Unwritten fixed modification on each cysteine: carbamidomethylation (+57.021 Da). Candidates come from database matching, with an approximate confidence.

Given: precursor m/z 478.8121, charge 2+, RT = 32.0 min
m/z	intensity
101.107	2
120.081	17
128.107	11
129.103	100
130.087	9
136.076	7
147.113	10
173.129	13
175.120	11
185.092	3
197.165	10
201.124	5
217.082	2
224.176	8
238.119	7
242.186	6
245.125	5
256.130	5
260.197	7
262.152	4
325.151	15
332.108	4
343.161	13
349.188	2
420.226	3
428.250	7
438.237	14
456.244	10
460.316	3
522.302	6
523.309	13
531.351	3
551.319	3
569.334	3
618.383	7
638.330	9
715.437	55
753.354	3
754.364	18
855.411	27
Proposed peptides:
#1 KLPSASIIK 99%
Mods: none | Chemical formula: C44H81N11O12 | Monoisotopic mass: 955.6066 Da | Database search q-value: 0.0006 | From protein: ABC transporter permease (TPE_1413, S5ZZW2) | Position in protein: 364-372
Annotated peaks: 101.107 a1, 129.103 y1-H2O, 130.087 y1-NH3, 147.113 y1, 224.176 b2-H2O, 238.119 PSA-H2O internal, 242.186 b2, 256.130 PSA internal, 260.197 y2, 343.161 PSAS internal, 456.244 PSASI internal, 460.316 y4, 531.351 y5, 569.334 PSASII internal, 618.383 y6, 715.437 y7

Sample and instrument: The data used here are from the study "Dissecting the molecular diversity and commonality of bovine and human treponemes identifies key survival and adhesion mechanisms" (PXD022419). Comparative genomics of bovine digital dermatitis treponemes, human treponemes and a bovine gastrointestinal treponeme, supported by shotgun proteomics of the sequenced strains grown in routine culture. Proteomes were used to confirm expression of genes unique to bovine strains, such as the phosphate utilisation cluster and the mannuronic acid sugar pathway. Conditions of this sample: organism: Treponema pedis; material: cell pellet. The protein sample was treated with trypsin for digestion. MS instrument: Q Exactive.